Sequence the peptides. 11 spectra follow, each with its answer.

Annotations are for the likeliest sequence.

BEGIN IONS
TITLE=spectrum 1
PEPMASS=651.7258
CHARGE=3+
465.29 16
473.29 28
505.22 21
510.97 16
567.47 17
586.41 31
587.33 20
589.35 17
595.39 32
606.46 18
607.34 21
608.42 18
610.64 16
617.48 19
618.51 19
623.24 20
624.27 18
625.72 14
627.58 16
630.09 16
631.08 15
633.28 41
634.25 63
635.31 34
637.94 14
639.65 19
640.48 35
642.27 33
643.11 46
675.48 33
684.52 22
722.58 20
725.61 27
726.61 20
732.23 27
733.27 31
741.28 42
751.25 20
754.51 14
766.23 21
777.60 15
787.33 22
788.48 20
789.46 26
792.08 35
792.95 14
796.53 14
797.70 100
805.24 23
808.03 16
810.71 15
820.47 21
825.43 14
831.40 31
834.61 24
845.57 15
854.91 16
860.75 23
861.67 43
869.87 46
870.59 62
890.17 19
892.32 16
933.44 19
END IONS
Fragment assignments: 473.29 (y4) | 586.41 (y5) | 733.27 (y6) | 820.47 (y7) | 933.44 (y8) | 869.87 (y14++) | 510.97 (b8++) | 567.47 (b9++) | 684.52 (b11++) | 741.28 (b12++) | 805.24 (b13++) | 861.67 (b14++) | 890.17 (b15++) | 732.23 (y12++ or b12-H2O++)
Putative peptide: TLYLFRILLSFLQLGR
Match probability: 99%

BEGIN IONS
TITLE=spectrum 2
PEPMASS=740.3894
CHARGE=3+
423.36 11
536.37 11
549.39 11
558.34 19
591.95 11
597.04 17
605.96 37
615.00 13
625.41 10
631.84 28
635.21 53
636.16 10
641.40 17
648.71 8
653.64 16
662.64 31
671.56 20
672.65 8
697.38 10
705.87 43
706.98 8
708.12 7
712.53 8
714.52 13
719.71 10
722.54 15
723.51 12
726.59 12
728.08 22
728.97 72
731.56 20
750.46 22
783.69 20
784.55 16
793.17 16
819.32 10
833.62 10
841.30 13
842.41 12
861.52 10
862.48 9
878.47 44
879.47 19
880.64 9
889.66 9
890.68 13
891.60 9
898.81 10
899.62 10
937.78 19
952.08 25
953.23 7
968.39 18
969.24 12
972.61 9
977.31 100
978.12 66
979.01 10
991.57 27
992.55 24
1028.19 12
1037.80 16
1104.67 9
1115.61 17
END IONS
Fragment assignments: 423.36 (y3) | 536.37 (y4) | 635.21 (y5) | 750.46 (y6) | 878.47 (y7) | 991.57 (y8) | 1104.67 (y9) | 937.78 (y16++) | 1115.61 (b10) | 558.34 (b10++) | 615.00 (b11++) | 671.56 (b12++) | 793.17 (b14++) | 972.61 (b17++) | 648.71 (b17+++) | 549.39 (b10-H2O++) | 605.96 (b11-H2O++) | 662.64 (b12-H2O++) | 726.59 (b13-H2O++) | 833.62 (b15-H2O++) | 1028.19 (b18-H2O++) | 636.16 (y5 13C) | 879.47 (y7 13C)
Putative peptide: ETDKRPSATELLQDVLFEK
Match probability: 99%

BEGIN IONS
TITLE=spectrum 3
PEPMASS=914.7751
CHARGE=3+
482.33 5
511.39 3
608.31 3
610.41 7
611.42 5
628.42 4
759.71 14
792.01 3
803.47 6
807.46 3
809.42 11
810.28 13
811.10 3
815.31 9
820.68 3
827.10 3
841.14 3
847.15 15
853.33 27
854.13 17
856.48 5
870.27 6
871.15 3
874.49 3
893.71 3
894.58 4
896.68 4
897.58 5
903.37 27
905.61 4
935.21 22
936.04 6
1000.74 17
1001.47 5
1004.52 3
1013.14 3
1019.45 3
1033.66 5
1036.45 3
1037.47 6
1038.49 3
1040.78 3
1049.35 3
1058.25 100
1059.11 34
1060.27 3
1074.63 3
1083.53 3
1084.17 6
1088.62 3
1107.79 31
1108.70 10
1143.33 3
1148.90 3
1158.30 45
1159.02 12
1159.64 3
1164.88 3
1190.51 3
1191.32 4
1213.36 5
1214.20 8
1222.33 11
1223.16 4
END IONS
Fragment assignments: 1074.63 (y9) | 759.71 (y13++) | 810.28 (y14++) | 853.33 (y15++) | 935.21 (y16++) | 1000.74 (y17++) | 1058.25 (y18++) | 1107.79 (y19++) | 1158.30 (y20++) | 1222.33 (y21++) | 815.31 (y21+++) | 628.42 (b6) | 874.49 (b8) | 1037.47 (b9) | 1019.45 (b9-H2O) | 1038.49 (b9 13C)
Putative peptide: DALQTVDMYSTPQAFEEALEDLKK
Match probability: 90%

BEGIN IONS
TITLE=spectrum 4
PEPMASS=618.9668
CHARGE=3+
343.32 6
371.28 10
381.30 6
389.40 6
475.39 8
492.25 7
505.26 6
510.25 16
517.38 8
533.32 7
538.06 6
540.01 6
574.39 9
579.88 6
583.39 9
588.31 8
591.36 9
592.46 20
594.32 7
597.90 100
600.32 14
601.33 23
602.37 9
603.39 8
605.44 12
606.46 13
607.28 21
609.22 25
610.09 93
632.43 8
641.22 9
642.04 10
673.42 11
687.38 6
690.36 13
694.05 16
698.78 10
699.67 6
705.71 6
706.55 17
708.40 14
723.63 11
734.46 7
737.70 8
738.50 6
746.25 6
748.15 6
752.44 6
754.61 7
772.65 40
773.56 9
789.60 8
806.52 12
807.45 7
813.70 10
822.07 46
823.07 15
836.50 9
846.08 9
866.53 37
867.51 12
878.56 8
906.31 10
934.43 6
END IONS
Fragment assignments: 381.30 (y3) | 510.25 (y4) | 609.22 (y5) | 708.40 (y6) | 836.50 (y7) | 475.39 (y8++) | 540.01 (y9++) | 583.39 (y10++) | 813.70 (y14++) | 505.26 (b4) | 906.31 (b8) | 673.42 (b12++) | 492.25 (y4-H2O) | 601.33 (b5-H2O) | 772.65 (b14-H2O++) | 846.08 (b15-H2O++) | 574.39 (b10++ or y10-H2O++) | 591.36 (y5-H2O or a5) | 690.36 (b6 or y6-H2O) | 602.37 (b5-H2O 13C)
Putative peptide: NDQFNASELQVVESFK
Match probability: 99%

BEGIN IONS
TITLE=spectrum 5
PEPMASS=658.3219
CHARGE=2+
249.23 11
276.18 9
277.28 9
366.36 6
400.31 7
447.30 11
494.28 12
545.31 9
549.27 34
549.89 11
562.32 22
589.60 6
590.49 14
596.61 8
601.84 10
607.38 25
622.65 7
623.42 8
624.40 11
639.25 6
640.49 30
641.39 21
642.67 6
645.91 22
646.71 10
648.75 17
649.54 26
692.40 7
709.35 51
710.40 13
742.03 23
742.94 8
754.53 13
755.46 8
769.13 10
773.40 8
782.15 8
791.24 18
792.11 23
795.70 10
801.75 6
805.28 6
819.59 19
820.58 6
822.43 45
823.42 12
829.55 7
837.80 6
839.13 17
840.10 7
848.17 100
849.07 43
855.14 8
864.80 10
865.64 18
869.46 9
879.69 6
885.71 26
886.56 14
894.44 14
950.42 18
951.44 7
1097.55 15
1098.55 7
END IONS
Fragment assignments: 447.30 (y4) | 562.32 (y5) | 709.35 (y6) | 822.43 (y7) | 950.42 (y8) | 1097.55 (y9) | 549.27 (y9++) | 366.36 (b3) | 494.28 (b4) | 607.38 (b5) | 754.53 (b6) | 869.46 (b7) | 692.40 (y6-NH3) | 649.54 (precursor-H2O++) | 710.40 (y6 13C) | 755.46 (b6 13C) | 823.42 (y7 13C) | 951.44 (y8 13C) | 1098.55 (y9 13C)
Putative peptide: FAFQLFDEGNK
Match probability: 99%

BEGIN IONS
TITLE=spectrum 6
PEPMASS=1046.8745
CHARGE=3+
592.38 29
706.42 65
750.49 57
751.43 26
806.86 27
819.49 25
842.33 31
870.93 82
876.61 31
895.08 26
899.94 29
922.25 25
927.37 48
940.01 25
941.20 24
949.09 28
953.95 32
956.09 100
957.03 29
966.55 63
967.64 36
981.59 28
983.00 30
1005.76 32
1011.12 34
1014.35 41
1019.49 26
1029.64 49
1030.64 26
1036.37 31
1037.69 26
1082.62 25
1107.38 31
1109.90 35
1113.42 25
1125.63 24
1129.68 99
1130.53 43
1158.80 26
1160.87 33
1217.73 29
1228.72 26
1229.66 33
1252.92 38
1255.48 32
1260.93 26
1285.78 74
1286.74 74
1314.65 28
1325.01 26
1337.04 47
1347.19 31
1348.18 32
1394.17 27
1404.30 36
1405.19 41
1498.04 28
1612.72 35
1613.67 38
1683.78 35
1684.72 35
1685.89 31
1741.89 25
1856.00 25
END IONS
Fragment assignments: 592.38 (y5) | 706.42 (y6) | 819.49 (y7) | 966.55 (y8) | 1129.68 (y9) | 1228.72 (y10) | 1285.78 (y11) | 1113.42 (y20++) | 1255.48 (b10) | 1612.72 (b13) | 806.86 (b13++) | 1683.78 (b14) | 842.33 (b14++) | 870.93 (b15++) | 927.37 (b16++) | 956.09 (b17++) | 1005.76 (b18++) | 1160.87 (b20++) | 1404.30 (b24++) | 967.64 (y8 13C) | 1130.53 (y9 13C) | 1286.74 (y11 13C) | 1613.67 (b13 13C) | 1684.72 (b14 13C)
Putative peptide: TNWDSFYVEILMLAGLGVYFLNFLQGK
Match probability: 90%

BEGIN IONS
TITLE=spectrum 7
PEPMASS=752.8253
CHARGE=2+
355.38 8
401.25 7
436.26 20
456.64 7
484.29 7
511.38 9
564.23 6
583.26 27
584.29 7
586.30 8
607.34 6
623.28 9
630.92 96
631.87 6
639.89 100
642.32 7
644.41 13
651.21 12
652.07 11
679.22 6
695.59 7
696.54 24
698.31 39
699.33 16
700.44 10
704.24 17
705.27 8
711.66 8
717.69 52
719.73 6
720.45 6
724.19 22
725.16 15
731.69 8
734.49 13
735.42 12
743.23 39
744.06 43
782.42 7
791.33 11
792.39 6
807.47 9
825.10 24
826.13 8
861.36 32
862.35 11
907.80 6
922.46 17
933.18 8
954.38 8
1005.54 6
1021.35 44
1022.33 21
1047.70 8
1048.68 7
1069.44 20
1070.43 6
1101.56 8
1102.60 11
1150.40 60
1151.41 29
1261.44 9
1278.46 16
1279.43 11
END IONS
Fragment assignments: 436.26 (y3) | 583.26 (y4) | 698.31 (y5) | 861.36 (y6) | 1021.35 (y7) | 511.38 (y7++) | 1150.40 (y8) | 1278.46 (y9) | 639.89 (y9++) | 696.54 (y10++) | 355.38 (b3) | 484.29 (b4) | 644.41 (b5) | 807.47 (b6) | 922.46 (b7) | 1069.44 (b8) | 1261.44 (y9-NH3) | 630.92 (y9-H2O++) | 744.06 (precursor-H2O++) | 584.29 (y4 13C) | 699.33 (y5 13C) | 862.35 (y6 13C) | 1022.33 (y7 13C) | 1070.43 (b8 13C) | 1151.41 (y8 13C) | 1279.43 (y9 13C)
Putative peptide: LLQEC[Carbamidomethyl]YDFC[Carbamidomethyl]EK
Match probability: 99%

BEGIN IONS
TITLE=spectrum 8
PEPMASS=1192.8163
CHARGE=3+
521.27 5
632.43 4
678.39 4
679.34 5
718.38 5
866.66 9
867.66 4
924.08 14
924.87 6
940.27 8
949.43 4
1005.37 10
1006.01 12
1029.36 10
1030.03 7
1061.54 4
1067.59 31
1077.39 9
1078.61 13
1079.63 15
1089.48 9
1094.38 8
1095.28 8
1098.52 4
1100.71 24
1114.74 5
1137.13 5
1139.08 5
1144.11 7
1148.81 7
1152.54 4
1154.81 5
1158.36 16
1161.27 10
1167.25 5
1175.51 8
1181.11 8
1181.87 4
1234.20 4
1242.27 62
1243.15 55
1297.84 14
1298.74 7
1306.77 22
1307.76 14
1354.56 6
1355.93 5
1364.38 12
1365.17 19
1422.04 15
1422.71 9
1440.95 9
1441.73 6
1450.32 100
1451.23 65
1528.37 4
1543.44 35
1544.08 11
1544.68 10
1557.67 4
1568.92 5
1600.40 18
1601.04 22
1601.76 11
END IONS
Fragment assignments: 521.27 (y4) | 1114.74 (y9) | 866.66 (y14++) | 924.08 (y15++) | 1005.37 (y16++) | 1242.27 (y20++) | 1306.77 (y21++) | 1364.38 (y22++) | 1422.04 (y23++) | 1450.32 (y24++) | 1543.44 (y25++) | 1029.36 (y25+++) | 1600.40 (y26++) | 1067.59 (y26+++) | 678.39 (b5) | 1094.38 (b9) | 718.38 (b6-NH3) | 1077.39 (b9-NH3)
Putative peptide: DYVNWGDDEPNDFYDNEDC[Carbamidomethyl]VTHQNIWGMK
Match probability: 90%

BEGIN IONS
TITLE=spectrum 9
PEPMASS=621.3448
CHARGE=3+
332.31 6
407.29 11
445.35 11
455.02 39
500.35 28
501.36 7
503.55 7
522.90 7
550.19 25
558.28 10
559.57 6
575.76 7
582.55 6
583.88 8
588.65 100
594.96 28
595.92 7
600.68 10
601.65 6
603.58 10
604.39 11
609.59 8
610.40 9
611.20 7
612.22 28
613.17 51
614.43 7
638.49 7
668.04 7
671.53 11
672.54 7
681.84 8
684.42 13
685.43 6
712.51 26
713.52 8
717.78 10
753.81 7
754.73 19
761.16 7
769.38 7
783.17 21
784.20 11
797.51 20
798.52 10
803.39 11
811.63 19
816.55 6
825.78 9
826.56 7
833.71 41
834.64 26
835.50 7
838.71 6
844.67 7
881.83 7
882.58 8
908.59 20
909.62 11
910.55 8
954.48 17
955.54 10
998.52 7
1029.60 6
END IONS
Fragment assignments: 500.35 (y4) | 712.51 (y6) | 811.63 (y7) | 908.59 (y8) | 455.02 (y8++) | 613.17 (y11++) | 754.73 (y14++) | 783.17 (y15++) | 833.71 (y16++) | 588.65 (y17+++) | 638.49 (b7) | 769.38 (b8) | 954.48 (b10) | 575.76 (b12++) | 681.84 (b14++) | 844.67 (b17++) | 610.40 (a7) | 501.36 (y4 13C) | 713.52 (y6 13C) | 909.62 (y8 13C) | 955.54 (b10 13C)
Putative peptide: VPTGPGEMGKPVVIPLDR
Match probability: 99%

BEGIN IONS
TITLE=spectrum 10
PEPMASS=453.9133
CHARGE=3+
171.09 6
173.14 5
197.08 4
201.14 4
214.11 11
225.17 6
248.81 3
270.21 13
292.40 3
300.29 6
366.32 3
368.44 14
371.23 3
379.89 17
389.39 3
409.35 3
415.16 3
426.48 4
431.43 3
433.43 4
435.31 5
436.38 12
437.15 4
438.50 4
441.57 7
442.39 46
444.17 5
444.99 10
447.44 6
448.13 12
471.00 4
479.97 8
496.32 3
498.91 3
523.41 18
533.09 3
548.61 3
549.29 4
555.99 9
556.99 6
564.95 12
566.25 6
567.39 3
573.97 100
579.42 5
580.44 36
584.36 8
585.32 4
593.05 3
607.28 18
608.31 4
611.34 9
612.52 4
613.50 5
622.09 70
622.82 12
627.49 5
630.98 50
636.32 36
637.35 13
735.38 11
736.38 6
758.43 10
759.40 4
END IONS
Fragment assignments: 496.32 (y4) | 611.34 (y5) | 758.43 (y6) | 379.89 (y6++) | 436.38 (y7++) | 479.97 (y8++) | 523.41 (y9++) | 573.97 (y10++) | 630.98 (y11++) | 214.11 (b2) | 607.28 (b11++) | 564.95 (y10-H2O++) | 584.36 (b6-H2O) | 448.13 (precursor-H2O+++) | 585.32 (b6-H2O 13C) | 612.52 (y5 13C) | 759.40 (y6 13C)
Putative peptide: VNTSSIFDIHVK
Match probability: 99%

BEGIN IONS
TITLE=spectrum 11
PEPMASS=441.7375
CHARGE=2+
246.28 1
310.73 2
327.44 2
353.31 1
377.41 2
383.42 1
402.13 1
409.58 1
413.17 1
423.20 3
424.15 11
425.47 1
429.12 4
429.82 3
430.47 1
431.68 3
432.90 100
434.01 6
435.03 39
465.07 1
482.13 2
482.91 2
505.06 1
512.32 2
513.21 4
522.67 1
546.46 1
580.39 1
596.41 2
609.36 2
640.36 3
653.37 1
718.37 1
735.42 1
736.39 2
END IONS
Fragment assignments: 512.32 (y4) | 640.36 (y5) | 377.41 (y6++) | 482.13 (b4-H2O) | 609.36 (a5) | 432.90 (precursor-H2O++)
Putative peptide: ELQEHVK
Match probability: 99%

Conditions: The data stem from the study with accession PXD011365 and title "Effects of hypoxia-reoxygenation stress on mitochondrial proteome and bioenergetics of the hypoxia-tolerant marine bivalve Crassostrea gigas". Species of origin: Magallana gigas. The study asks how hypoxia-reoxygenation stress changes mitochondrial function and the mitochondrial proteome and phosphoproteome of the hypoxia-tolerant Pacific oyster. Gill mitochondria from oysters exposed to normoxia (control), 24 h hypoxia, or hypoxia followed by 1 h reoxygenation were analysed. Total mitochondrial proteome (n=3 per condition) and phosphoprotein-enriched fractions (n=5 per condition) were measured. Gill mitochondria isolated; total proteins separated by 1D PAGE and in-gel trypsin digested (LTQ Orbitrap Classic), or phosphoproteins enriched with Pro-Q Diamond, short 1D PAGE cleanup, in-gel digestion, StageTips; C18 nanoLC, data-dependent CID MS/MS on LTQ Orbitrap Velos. The enzyme used for digestion was trypsin. Low-resolution MS/MS; allow 0.5 m/z on fragment masses.